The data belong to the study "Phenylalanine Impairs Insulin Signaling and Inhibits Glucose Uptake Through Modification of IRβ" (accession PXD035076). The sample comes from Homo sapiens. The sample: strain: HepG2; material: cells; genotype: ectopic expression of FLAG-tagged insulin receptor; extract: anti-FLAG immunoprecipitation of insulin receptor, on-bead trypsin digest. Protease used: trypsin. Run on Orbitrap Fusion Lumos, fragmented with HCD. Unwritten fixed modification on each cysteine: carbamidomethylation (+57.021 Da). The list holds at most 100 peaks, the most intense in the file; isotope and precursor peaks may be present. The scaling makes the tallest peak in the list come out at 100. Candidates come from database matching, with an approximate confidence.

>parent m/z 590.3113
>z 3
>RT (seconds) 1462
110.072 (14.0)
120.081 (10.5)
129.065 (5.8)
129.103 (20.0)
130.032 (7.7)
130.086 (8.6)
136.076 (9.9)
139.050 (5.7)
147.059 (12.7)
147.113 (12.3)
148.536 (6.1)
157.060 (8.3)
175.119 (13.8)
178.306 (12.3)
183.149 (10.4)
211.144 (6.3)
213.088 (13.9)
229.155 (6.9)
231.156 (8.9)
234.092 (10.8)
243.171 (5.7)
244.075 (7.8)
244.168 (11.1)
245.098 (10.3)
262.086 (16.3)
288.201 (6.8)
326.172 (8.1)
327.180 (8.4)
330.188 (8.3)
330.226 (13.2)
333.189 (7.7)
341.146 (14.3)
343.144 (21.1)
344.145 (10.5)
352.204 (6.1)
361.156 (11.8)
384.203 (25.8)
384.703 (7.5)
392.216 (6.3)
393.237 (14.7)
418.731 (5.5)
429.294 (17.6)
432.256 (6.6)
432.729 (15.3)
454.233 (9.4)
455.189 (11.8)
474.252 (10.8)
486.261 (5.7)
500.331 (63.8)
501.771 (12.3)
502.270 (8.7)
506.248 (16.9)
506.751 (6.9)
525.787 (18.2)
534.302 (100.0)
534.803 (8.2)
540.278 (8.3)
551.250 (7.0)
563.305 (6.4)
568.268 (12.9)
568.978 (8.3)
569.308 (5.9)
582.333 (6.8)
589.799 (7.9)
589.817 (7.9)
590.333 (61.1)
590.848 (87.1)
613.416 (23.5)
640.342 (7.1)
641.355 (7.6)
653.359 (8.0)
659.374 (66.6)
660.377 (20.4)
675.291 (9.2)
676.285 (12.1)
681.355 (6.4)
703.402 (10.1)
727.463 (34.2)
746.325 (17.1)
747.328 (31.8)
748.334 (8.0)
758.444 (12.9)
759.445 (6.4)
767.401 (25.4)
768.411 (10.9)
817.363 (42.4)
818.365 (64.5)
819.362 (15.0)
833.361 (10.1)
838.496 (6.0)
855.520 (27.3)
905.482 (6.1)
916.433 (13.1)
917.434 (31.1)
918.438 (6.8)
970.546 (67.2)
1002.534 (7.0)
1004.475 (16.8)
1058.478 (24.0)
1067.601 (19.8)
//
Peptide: RVHLM[Oxidation]NPM[Oxidation]VPGLTGSK
How sure: 99%
Chemical formula: C75H129N23O22S2; Precursor mass error: -0.2 ppm; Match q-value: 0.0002; Protein: Tyrosine--tRNA ligase, cytoplasmic (YARS1, P54577); Protein positions: 207-222
Ion assignments:
m/z 110.072: Imm-H
m/z 120.081: b2-NH3++
m/z 129.103: y1-H2O
m/z 130.086: y1-NH3
m/z 147.113: y1
m/z 327.180: b5++
m/z 330.188: y7++
m/z 384.203: b6++
m/z 384.703: b6++ M+1
m/z 392.216: y4
m/z 393.237: b3
m/z 432.729: b7++
m/z 501.771: y10++
m/z 502.270: y10++ M+1
m/z 506.248: b8++
m/z 506.751: b8++ M+1
m/z 568.978: precursor-CH4SO+++
m/z 569.308: precursor-CH4SO+++ M+1
m/z 641.355: y7-H2O
m/z 653.359: b5
m/z 659.374: y7
m/z 660.377: y7 M+1
m/z 703.402: b6-CH4SO
m/z 758.444: y8
m/z 759.445: y8 M+1
m/z 767.401: b6
m/z 768.411: b6 M+1
m/z 905.482: y9
m/z 1002.534: y10